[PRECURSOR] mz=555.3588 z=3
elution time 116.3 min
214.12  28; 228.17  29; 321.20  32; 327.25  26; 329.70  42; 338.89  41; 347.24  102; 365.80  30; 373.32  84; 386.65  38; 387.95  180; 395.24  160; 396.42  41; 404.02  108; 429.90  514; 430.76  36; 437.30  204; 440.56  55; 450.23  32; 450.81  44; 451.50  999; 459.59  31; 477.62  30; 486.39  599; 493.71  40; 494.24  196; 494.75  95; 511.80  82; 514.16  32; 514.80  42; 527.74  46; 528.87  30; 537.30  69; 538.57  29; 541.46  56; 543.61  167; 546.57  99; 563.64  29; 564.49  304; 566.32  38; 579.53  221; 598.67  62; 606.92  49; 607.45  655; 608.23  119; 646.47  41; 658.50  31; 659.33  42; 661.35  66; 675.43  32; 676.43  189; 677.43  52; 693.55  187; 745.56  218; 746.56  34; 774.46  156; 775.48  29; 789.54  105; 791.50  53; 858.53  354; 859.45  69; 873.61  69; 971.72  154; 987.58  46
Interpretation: (+304.21)-VLEVLLNQK(+304.21)
Confidence in the match: very strong, 99%
Modified residues: a TMTpro tag on the N-terminus and a TMTpro tag on K9
Chemical formula: C64[13C]14H136N14[15N]4O20
Intensity explained: 62%
Order not shown by the fragments: V1-E3
Annotated peaks: y(3)^2 347.24 | b(4)^2 373.32 | y(4)^2 404.02 | b(5)^2 429.90 | y(1) 451.50 | b(6)^2 486.39 | b(7)^2 543.61 | y(2) 579.53 | b(8)^2 607.45 | b(3) 646.47 | y(3)-18 675.43 | y(3)-17 676.43 | y(3)-17 isotope 677.43 | y(3) 693.55 | b(4) 745.56 | b(4) isotope 746.56 | y(4)-17 789.54 | b(5) 858.53 | b(5) isotope 859.45 | b(6) 971.72

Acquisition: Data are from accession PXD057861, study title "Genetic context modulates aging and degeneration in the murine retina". Organism: Mus musculus. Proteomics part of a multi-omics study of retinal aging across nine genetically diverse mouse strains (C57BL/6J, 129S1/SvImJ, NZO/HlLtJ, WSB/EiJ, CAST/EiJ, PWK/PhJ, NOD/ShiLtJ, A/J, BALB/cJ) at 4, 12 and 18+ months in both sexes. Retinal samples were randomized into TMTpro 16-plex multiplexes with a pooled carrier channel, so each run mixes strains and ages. Sample details: material: retina; mixed conditions: nine mouse strains at 4, 12 and 18 months, both sexes, plus pooled carrier channel. Proteins were proteolysed with trypsin. These are CID spectra acquired on Orbitrap Eclipse. Low-resolution MS/MS; allow 0.5 m/z on fragment masses.